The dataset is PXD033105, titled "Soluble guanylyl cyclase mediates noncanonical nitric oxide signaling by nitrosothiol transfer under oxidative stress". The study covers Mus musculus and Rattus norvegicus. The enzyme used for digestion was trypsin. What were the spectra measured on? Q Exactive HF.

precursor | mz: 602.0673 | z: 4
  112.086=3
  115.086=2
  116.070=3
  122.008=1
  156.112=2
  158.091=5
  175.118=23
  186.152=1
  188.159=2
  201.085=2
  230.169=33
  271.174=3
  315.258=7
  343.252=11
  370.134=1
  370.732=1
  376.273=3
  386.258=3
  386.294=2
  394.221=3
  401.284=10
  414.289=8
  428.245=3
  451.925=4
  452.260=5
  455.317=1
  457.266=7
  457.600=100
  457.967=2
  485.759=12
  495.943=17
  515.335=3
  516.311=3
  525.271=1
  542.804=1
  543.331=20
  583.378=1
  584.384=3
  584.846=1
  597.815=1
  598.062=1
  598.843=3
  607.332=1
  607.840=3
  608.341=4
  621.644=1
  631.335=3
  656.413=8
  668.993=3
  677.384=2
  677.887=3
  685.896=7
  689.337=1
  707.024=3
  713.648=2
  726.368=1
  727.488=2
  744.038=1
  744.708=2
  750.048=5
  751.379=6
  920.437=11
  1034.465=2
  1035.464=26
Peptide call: (+229.16)-IAELC(+45.99)DDPK(+229.16)ERDDILR (near certain, 99%)
PTMs: a TMT 6/10/11-plex tag on the N-terminus, methylthio (MMTS) blocking on C5 and a TMT 6/10/11-plex tag on K9; Theoretical neutral mass: 2404.2496 Da; Precursor error: -4.0 ppm; Share of listed intensity explained: 76%; Cleavages seen: 11 of 15; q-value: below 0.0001; Order not shown by the fragments: C5-D6, P8-E10
Fragment assignments: {"y9 3+": 457.60, "tag ion": 230.17, "b7": 1035.46, "y1": 175.12, "b3": 543.33, "y10 3+": 495.94, "b1": 343.25, "b6": 920.44, "y3": 401.28, "b2": 414.29, "b4": 656.41, "a1": 315.26, "y9 2+": 685.90, "y1-NH3": 158.09, "b13 3+": 668.99, "y4": 516.31, "y2-NH3": 271.17, "y5": 631.34, "Imm-R-NH3": 112.09, "y6 2+": 394.22, "a3": 515.34, "int. AE": 201.09, "a2": 386.29, "y9-NH3 2+": 677.38, "parent-NH3 4+": 597.82, "int. PK(+229.16)": 455.32, "y13 3+": 621.64, "parent-NH3 4+ isotope": 598.06}